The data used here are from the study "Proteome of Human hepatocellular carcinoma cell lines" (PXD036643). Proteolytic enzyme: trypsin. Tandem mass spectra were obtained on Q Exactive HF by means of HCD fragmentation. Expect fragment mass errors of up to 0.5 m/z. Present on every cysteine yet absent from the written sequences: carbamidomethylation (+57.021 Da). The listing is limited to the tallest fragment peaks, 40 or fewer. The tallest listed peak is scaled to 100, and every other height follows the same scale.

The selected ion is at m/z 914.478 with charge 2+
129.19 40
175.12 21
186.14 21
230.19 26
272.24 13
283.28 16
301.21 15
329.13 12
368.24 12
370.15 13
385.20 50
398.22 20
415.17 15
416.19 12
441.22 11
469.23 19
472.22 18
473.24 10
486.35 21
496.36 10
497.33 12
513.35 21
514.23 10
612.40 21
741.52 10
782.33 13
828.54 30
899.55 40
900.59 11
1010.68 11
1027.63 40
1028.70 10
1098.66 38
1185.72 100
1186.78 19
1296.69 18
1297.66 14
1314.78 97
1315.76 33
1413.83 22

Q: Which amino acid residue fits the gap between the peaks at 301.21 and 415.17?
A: The gap amounts to 113.96; the matching residue is asparagine (N) at residue mass 114.04.

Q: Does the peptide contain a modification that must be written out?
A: No reportable modification.

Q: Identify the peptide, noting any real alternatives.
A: GKDNVESAQASEVKPLR, 0.99

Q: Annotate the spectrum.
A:
- 175.12: y1+
- 186.14: b2+
- 283.28: b3-H2O+
- 301.21: b3+
- 368.24: y3-NH3+
- 385.20: y3+
- 398.22: b4-NH3+
- 415.17: b4+
- 486.35: a5+
- 496.36: y4-NH3+ or b5-H2O+
- 497.33: b5-NH3+
- 513.35: y4+
- 612.40: y5+
- 741.52: y6+
- 828.54: y7+
- 899.55: y8+
- 900.59: y8+ iso1
- 1010.68: y9-NH3+
- 1027.63: y9+
- 1028.70: y9+ iso1
- 1098.66: y10+
- 1185.72: y11+
- 1186.78: y11+ iso1
- 1296.69: y12-H2O+
- 1314.78: y12+
- 1315.76: y12+ iso1
- 1413.83: y13+

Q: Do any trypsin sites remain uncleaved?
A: Cleavage was missed after K2, for a total of 1.

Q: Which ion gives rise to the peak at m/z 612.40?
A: The ion at m/z 612.40 is y5+, corresponding to the last 5 residues (VKPLR), charge 1+.